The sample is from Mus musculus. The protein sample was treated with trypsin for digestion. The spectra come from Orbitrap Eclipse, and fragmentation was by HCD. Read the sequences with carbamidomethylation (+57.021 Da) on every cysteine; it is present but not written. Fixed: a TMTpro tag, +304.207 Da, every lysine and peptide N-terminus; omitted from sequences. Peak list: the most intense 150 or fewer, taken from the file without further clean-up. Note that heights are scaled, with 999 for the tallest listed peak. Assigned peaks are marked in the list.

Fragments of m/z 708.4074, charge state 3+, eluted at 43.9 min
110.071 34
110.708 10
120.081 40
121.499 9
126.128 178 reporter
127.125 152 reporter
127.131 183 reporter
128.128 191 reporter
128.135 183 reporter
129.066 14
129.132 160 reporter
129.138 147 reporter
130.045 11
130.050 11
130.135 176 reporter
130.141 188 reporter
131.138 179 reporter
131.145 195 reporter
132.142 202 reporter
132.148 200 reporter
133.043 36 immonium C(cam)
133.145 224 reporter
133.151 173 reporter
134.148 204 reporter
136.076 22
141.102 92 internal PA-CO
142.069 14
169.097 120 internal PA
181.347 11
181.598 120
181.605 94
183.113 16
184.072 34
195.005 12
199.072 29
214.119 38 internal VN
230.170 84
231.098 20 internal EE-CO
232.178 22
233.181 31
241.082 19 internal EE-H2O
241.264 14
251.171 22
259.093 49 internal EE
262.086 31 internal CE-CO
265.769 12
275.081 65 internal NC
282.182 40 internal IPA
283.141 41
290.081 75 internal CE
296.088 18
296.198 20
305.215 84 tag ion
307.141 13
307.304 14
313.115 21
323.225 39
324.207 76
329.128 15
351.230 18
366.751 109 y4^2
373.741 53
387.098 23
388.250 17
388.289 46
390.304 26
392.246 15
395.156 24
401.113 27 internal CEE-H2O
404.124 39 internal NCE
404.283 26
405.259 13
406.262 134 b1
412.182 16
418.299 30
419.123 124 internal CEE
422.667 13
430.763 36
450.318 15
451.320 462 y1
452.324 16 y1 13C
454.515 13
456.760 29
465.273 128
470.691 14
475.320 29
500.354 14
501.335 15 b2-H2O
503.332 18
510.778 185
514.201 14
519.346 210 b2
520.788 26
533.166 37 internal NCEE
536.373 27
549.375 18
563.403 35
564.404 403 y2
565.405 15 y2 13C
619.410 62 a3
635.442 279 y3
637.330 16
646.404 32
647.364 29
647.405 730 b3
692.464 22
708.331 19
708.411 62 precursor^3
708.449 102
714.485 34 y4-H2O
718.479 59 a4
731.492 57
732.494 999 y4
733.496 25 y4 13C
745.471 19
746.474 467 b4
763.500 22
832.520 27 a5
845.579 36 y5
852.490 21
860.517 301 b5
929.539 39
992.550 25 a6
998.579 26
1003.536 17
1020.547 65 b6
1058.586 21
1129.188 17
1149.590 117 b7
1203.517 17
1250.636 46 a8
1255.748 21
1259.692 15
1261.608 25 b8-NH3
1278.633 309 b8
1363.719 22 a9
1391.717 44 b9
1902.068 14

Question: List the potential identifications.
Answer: TLQVNCEEIPALK (secure, 99%)

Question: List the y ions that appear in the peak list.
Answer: y1, y2, y3, y4 and y5.

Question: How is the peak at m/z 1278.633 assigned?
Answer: The peak at m/z 1278.633 is assigned to b8, which represents the first 8 residues (TLQVNCEE), charge 1+.